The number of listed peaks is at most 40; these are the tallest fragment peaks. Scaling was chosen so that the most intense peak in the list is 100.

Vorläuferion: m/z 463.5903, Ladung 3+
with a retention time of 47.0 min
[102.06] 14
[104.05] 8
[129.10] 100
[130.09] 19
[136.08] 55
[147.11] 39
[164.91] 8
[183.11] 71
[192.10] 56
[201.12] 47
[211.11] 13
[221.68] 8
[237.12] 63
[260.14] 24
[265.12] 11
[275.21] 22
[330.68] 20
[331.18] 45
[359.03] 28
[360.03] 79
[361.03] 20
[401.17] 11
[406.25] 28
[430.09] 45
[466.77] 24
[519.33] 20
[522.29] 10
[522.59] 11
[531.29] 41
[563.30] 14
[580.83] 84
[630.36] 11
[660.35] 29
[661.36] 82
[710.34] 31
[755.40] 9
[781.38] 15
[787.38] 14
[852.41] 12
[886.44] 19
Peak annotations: a1 102.06 | immonium M 104.05 | y1-H2O 129.10 | y1-NH3 130.09 | y1 147.11 | a2 201.12 | b2-H2O 211.11 | y2 275.21 | int. ERD 401.17 | y3 406.25 | y8 2+ 466.77 | y4 519.33 | y9-H2O 2+ 522.29 | y9 2+ 531.29 | y10 2+ 580.83 | y11 2+ 630.36 | b6-H2O 710.34 | b7-H2O 781.38 | b8-H2O 852.41
Best hit: EVVERDAALMKK
Probability: 99%
Next best: none
Precursor error: -0.2 ppm
Explained intensity: 44%
Backbone bonds with an ion: 8 of 11
Measured neutral mass: 1387.749 Da
Order taken from the database: R5-A8

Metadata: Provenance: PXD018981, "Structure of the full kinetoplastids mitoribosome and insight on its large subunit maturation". Organisms in this study: Leishmania tarentolae and Trypanosoma cruzi cruzi. The proteins were cleaved with trypsin. The mass spectrometer used for acquisition was Q Exactive.